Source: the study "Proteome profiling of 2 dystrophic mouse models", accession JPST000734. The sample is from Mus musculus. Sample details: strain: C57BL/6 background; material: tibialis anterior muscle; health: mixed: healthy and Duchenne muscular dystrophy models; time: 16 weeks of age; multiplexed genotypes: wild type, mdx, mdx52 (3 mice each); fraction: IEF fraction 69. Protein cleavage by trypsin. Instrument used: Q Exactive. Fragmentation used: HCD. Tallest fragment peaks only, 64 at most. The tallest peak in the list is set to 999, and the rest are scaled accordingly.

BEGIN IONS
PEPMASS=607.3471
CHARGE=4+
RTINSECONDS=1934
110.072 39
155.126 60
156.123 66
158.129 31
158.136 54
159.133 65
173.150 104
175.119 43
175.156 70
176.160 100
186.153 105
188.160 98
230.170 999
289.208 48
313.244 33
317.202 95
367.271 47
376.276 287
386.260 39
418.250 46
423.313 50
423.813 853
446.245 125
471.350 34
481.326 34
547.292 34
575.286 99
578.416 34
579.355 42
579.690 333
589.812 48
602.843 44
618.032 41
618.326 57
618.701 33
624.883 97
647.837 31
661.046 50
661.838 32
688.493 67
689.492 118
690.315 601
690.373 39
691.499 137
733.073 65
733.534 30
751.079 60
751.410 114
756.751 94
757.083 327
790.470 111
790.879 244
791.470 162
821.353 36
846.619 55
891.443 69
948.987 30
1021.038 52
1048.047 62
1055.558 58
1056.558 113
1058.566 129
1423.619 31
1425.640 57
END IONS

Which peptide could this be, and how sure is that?
[TMT6plex]-SEEDMK[TMT6plex]GSE[Methyl]DLK[TMT6plex]K[TMT6plex]
P(correct): 0.85

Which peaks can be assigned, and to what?
intact tag (230.170), a1 (289.208), b1 (317.202), y2 2+ (367.271), y1 (376.276), a2 (418.250), y3 2+ (423.813), b2 (446.245), int LK[TMT6plex] (471.350), y4 2+ (481.326), a3 (547.292), b3 (575.286), y9 3+ (579.690), b6 2+ (589.812), precursor-H2O 4+ (602.843), y10 3+ (618.032), b7 2+ (618.326), y7 2+ (624.883), y11 3+ (661.046), b8 2+ (661.838), b4 (690.315), y2 (733.534), b10 2+ (790.879), b5 (821.353), y3 (846.619)